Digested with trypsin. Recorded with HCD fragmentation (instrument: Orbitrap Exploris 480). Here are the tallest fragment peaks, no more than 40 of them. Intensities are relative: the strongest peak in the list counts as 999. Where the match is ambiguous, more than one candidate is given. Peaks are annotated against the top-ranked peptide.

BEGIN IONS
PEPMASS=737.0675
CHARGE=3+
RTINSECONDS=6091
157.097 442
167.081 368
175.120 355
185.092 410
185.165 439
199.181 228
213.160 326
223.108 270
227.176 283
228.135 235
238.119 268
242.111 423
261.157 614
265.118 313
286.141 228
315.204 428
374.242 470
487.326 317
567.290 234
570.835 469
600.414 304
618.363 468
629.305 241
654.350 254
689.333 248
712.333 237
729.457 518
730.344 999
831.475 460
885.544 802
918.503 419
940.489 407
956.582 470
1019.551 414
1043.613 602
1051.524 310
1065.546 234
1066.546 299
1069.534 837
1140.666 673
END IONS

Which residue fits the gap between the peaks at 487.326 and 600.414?
Gap 113.088: leucine or isoleucine (L/I), residue mass 113.084.

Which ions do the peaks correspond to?
261.157	y2
374.242	y3
487.326	y4
600.414	y5
729.457	y6
885.544	y8
956.582	y9
1043.613	y10
1140.666	y11
570.835	y11++
629.305	b5
940.489	b8
1069.534	b9
1051.524	b9-H2O
223.108	a2
157.097	internal GV
167.081	internal PS-H2O
185.092	internal PS
199.181	internal LL-CO
227.176	internal LL
228.135	internal LN
286.141	internal GVE

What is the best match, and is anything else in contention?
YSLQHTPLEPSAGVELLLNK
Confidence: 0.99

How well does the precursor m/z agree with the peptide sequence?
With a calculated m/z of 737.0670, the error comes to +0.7 ppm.

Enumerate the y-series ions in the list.
y2, y3, y4, y5, y6, y8, y9, y10 and y11.

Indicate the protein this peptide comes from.
UDP-galactose 4-epimerase (692916, Q2F5U7), residues 310 to 329.